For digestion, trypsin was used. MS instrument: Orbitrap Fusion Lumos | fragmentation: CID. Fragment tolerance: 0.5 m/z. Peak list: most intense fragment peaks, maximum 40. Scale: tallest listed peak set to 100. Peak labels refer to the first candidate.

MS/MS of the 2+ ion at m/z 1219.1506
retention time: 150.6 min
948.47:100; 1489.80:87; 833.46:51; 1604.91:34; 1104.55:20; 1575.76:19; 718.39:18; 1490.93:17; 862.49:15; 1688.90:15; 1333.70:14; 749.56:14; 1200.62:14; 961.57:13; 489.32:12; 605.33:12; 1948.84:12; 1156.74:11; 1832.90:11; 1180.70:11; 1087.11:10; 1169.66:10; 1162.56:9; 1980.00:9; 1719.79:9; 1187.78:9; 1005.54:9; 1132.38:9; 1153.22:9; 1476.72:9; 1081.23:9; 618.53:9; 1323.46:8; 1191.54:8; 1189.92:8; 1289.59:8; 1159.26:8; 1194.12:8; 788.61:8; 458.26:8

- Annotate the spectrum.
  489.32 [y(2)], 618.53 [y(3)], 749.56 [y(4)], 862.49 [y(5)], 961.57 [y(6)], 1333.70 [y(9)], 1489.80 [y(11)], 1604.91 [y(12)], 1719.79 [y(13)], 1832.90 [y(14)], 1980.00 [y(15)], 458.26 [b(2)], 605.33 [b(3)], 718.39 [b(4)], 833.46 [b(5)], 948.47 [b(6)], 1005.54 [b(7)], 1104.55 [b(8)], 1476.72 [b(11)], 1575.76 [b(12)], 788.61 [b(12)(2+)], 1688.90 [b(13)], 1948.84 [b(15)], 1200.62 [y(8)-18], 1191.54 [a(9)], 1490.93 [y(11)+i]

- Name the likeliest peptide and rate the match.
  [+229.1629]-DIFLDDGVDEQVLMELK[+229.1629]
Confidence in the match: 0.99

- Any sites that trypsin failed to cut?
  The peptide contains none.